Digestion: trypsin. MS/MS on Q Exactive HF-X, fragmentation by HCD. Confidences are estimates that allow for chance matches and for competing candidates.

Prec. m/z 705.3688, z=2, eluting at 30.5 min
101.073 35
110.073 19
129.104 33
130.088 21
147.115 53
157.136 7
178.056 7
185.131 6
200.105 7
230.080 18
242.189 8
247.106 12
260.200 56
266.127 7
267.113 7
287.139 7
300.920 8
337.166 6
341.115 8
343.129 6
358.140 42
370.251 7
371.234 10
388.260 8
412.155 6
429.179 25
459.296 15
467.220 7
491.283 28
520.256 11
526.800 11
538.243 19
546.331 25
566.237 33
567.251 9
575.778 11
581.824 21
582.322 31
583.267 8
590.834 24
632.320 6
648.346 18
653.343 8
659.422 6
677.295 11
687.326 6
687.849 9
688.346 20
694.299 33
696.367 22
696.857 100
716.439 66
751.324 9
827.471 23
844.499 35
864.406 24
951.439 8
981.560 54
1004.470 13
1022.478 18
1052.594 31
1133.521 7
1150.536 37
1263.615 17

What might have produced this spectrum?
- NDQAHQGLSAQLK | high, 99%

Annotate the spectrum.
- 101.073: immonium Q
- 110.073: immonium H
- 129.104: y1-H2O
- 130.088: y1-NH3
- 147.115: y1
- 200.105: internal QA
- 230.080: b2
- 242.189: y2-H2O
- 260.200: y2
- 266.127: internal HQ
- 287.139: internal SAQ
- 337.166: internal QAH
- 341.115: b3-NH3
- 358.140: b3
- 370.251: y3-H2O
- 371.234: y3-NH3
- 388.260: y3
- 412.155: b4-NH3
- 429.179: b4
- 459.296: y4
- 467.220: b9-H2O 2+
- 491.283: y9 2+
- 526.800: y10 2+
- 538.243: a5
- 546.331: y5
- 566.237: b5
- 575.778: b11 2+
- 581.824: y11-H2O 2+
- 582.322: y11-NH3 2+
- 590.834: y11 2+
- 632.320: b12 2+
- 648.346: y12 2+
- 659.422: y6
- 694.299: b6
- 696.367: precursor-H2O 2+
- 696.857: precursor-NH3 2+
- 716.439: y7
- 751.324: b7
- 827.471: y8-NH3
- 844.499: y8
- 864.406: b8
- 951.439: b9
- 981.560: y9
- 1004.470: b10-H2O
- 1022.478: b10
- 1052.594: y10
- 1133.521: b11-NH3
- 1150.536: b11
- 1263.615: b12